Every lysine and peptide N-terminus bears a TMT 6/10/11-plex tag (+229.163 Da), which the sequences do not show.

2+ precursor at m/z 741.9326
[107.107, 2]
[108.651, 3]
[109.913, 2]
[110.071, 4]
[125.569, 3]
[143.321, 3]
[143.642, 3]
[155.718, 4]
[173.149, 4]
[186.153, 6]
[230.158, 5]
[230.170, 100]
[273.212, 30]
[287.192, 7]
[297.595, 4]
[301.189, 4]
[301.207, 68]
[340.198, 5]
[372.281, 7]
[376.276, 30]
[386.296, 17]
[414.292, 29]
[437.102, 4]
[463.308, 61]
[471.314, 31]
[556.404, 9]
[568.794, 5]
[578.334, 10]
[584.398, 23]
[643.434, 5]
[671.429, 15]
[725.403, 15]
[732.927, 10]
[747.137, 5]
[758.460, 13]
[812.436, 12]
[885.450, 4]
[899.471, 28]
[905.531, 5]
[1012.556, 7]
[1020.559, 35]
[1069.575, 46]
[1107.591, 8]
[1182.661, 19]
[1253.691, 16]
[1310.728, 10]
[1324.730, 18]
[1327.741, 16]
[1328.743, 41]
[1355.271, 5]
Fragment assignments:
| m/z | ion |
|---|---|
| 230.170 | tag ion |
| 273.212 | a1 |
| 301.207 | b1 |
| 376.276 | y1 |
| 386.296 | a2 |
| 414.292 | b2 |
| 463.308 | y2 |
| 471.314 | b3 |
| 556.404 | a4 |
| 578.334 | y3 |
| 584.398 | b4 |
| 643.434 | a5 |
| 671.429 | b5 |
| 725.403 | y4 |
| 732.927 | precursor-H2O 2+ |
| 758.460 | b6 |
| 812.436 | y5 |
| 899.471 | y6 |
| 905.531 | b7 |
| 1012.556 | y7 |
| 1020.559 | b8 |
| 1069.575 | y8 |
| 1107.591 | b9 |
| 1182.661 | y9 |
Candidate sequences:
  AIGLSSFDSK [0.99]
Explained intensity: 77% | Bonds covered: 9 of 9 | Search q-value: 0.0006 | Measured neutral mass: 1481.851 Da | Termini: one end was not made by the enzyme

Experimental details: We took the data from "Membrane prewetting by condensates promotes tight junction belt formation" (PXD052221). The material is from Canis lupus familiaris. Recorded for this sample: strain: MDCK-II. The proteins underwent trypsin digestion. Mass spectrometer: Orbitrap Fusion Lumos.